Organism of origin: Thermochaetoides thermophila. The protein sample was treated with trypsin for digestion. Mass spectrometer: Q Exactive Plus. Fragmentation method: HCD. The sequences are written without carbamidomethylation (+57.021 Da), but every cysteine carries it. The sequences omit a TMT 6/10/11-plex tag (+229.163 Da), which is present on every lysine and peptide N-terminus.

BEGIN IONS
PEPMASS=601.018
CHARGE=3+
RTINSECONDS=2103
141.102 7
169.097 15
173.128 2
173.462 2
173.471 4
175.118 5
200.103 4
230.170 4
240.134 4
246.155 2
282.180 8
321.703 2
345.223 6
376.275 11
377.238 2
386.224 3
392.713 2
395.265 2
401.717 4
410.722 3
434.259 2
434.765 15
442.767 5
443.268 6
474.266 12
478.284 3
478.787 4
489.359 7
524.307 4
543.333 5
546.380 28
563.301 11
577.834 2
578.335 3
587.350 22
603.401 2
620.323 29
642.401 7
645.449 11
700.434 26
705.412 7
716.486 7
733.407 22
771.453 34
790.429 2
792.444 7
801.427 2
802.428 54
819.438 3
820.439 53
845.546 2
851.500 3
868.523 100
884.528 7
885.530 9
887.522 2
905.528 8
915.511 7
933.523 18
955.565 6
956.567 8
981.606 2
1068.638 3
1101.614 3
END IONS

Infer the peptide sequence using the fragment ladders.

At charge 3+, a precursor m/z of 601.018 gives a neutral mass of 1800.032 Da.

We read the y series from the C-terminus, starting from water plus a proton (19.018):
y1 175.118: +156.100 = R
y2 246.155: +71.037 = A
y3 345.223: +99.068 = V
y4 474.266: +129.043 = E
y5 587.350: +113.084 = L/I
y6 700.434: +113.084 = L/I
y8 868.523: +168.089 = a gap (could be A + P, in either order)
y9 981.606: +113.083 = L/I
y10 1068.638: +87.032 = S
Last y -> MH+ (whole peptide): 732.40 = an unassigned stretch

b ladder (N-terminus first), start = proton (1.007):
b1 377.238: +376.231 = F with the terminal +229.16
b2 434.259: +57.021 = G
b3 563.301: +129.042 = E
b4 620.323: +57.022 = G
b5 733.407: +113.084 = L/I
b6 820.439: +87.032 = S
b7 933.523: +113.084 = L/I
b9 1101.614: +168.091 = a gap (could be A + P, in either order)

Combined: FGEGLSL<168.091>LLEVAR. These steps give only the mass of each gap. Mass does not tell L from I, so L stands for either.

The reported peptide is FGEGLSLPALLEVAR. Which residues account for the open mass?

Gap 168.091 -> PA (168.090)
Whole peptide: calculated 1800.035 Da, measured 1800.032.

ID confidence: 99%
Peak annotations:
int. PA-CO: 141.102
int. PA: 169.097
y1: 175.118
cleaved tag: 230.170
y2: 246.155
int. LPA: 282.180
y3: 345.223
b1: 377.238
int. LPAL: 395.265
b2: 434.259
y8++: 434.765
y4: 474.266
int. PALLE: 524.307
b3: 563.301
y5: 587.350
b4: 620.323
y6: 700.434
a5: 705.412
b5: 733.407
a6: 792.444
b6-H2O: 802.428
b6: 820.439
y8-NH3: 851.500
y8: 868.523
a7: 905.528
b7-H2O: 915.511
b7: 933.523
y9: 981.606
y10: 1068.638
b9: 1101.614